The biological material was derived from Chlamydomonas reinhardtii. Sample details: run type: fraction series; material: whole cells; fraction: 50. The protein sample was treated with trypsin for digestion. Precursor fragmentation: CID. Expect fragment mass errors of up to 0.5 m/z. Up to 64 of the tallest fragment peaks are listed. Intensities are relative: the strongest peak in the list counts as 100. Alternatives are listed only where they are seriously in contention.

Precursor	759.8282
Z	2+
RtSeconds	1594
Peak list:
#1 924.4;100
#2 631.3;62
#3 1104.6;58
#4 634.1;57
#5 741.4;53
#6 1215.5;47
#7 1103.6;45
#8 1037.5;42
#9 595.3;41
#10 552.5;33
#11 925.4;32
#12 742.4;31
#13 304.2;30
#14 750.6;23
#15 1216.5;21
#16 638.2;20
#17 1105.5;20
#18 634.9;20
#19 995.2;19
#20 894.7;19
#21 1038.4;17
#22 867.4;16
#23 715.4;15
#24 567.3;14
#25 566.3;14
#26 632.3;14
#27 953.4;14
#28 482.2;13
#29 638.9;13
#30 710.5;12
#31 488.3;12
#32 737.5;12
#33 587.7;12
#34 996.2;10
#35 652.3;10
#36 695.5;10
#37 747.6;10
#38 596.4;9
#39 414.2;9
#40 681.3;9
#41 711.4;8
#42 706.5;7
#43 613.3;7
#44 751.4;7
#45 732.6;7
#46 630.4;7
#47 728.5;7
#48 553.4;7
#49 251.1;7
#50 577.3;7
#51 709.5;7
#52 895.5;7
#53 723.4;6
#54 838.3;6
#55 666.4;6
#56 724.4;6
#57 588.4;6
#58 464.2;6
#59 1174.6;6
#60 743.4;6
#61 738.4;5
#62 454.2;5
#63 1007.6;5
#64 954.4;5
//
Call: AGDTHLGGEDFDER 99%
Elemental formula: C62H91N19O26; Calculated monoisotopic mass: 1517.6383 Da; Bonds covered: 9 of 13; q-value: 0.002; Measured neutral mass: 1517.642 Da; Stretches of unproven order: A1-D3, F11-D12, E13-R14
Fragment matches: 304.2 y2, 454.2 a5, 464.2 b5-18, 482.2 b5, 566.3 y4, 567.3 a6, 577.3 b6-18, 595.3 b6, 596.4 b6 isotope, 638.2 y11^2+, 652.3 b7, 681.3 y5, 709.5 b8, 715.4 y13-18^2+, 750.6 parent-18^2+, 838.3 b9, 867.4 y7, 924.4 y8, 925.4 y8 isotope, 953.4 b10, 954.4 b10 isotope, 1037.5 y9, 1038.4 y9 isotope, 1174.6 y10, 1215.5 b12, 1216.5 b12 isotope